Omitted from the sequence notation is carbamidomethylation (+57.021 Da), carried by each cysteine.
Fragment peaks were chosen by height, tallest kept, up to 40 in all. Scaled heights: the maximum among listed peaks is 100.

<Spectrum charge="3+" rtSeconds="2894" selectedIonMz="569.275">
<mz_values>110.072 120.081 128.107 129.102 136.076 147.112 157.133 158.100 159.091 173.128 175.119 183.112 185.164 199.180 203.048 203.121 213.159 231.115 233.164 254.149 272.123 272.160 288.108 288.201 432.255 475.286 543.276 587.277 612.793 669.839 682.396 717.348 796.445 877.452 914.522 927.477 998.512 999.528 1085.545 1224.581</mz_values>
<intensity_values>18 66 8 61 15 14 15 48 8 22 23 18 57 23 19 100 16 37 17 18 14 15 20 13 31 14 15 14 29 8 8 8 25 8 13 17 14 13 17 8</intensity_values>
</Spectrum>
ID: (ac)-CIGTFSAMNLHSGLR, very strong
Formula: C72H116N22O22S2 | Calculated monoisotopic mass: 1704.8076 Da | Intensity explained: 33% | Backbone bonds with an ion: 9 of 14 | Observed mass: 1704.803 Da
Peaks accounted for: F immonium (120.08), y4 (432.26), y7 (796.45), y1 (175.12), b1 (203.05), IGT-H2O internal (254.15), H immonium (110.07), y8 (927.48), y10 (1085.55), IGT internal (272.16), y10++ (543.28), y9 (998.51), y2 (288.20), y6 (682.40)

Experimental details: Organism of origin: Homo sapiens. Frag. method: HCD.